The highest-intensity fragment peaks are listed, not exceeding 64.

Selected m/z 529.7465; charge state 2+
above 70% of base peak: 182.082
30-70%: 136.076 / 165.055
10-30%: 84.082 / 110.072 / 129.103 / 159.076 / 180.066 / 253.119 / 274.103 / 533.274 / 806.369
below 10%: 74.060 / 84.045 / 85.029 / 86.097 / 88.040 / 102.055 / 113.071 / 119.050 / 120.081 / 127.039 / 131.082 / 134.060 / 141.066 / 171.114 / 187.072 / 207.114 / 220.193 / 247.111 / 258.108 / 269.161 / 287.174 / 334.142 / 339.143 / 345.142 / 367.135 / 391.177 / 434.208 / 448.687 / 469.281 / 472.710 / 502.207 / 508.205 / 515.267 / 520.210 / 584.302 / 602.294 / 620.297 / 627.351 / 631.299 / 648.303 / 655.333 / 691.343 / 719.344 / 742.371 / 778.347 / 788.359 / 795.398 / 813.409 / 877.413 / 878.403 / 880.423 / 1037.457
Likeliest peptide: GTKM[Oxidation]VSADAY
Chance of being right: 99%
Error: +3.2 ppm
Backbone bonds with an ion: 8 of 9
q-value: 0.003
Species: Homo sapiens
Observed mass: 1057.478 Da
Stretches of unproven order: G1-T2
Assignments:
Imm-T: 74.060
Imm-K-NH3: 84.082
Imm-D: 88.040
a2: 131.082
Imm-Y: 136.076
b2-H2O: 141.066
b2: 159.076
y1: 182.082
internal AD: 187.072
internal M[Oxidation]V: 247.111
y2: 253.119
internal ADA: 258.108
b3-H2O: 269.161
internal SAD: 274.103
b3: 287.174
internal M[Oxidation]VS: 334.142
internal SADA: 345.142
b4: 434.208
b5-CH4SO: 469.281
y5-H2O: 508.205
b5-H2O: 515.267
b5: 533.274
b6-H2O: 602.294
b6: 620.297
b7-CH4SO: 627.351
b7: 691.343
b8-CH4SO: 742.371
b8-H2O: 788.359
b8: 806.369
b9-CH4SO: 813.409
b9: 877.413

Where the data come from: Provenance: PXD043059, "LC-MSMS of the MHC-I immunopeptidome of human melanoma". Species of origin: Homo sapiens. The sample: extract: MHC class I immunoprecipitated peptides. Which protease was used? None; the peptides were measured undigested. Instrument | orbitrap.